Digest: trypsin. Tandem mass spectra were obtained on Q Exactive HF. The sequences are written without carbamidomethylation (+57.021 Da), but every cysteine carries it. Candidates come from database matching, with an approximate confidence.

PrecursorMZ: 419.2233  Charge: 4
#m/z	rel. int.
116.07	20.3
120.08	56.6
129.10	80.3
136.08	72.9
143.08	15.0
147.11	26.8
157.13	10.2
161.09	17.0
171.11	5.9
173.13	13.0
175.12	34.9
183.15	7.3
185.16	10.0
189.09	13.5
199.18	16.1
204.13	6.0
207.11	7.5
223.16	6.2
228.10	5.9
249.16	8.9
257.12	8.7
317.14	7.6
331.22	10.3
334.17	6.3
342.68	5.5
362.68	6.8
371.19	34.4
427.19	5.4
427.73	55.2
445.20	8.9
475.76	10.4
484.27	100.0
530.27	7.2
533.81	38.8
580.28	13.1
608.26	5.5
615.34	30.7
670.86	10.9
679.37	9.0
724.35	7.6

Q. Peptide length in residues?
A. The peptide has 15 residues.

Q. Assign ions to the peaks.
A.
- 175.12: y1
- 331.22: y2
- 342.68: y5²⁺
- 371.19: y6²⁺
- 427.73: y7²⁺
- 484.27: y8²⁺
- 533.81: y9²⁺
- 615.34: y10²⁺
- 679.37: y11²⁺
- 189.09: b2
- 317.14: b4
- 445.20: b5
- 608.26: b6
- 530.27: y4-NH3
- 334.17: y5-NH3²⁺
- 724.35: y6-NH3
- 362.68: y6-NH3²⁺
- 475.76: y8-NH3²⁺
- 670.86: y11-NH3²⁺
- 228.10: b3-H2O
- 427.19: b5-H2O
- 161.09: a2
- 171.11: internal-LG
- 257.12: internal-GAQ
- 136.08: imm(Y)

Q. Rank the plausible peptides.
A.
#1 STGAQYVILGHSERR (0.99)

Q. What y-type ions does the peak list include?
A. y1, y2, y5, y6, y7, y8, y9, y10 and y11.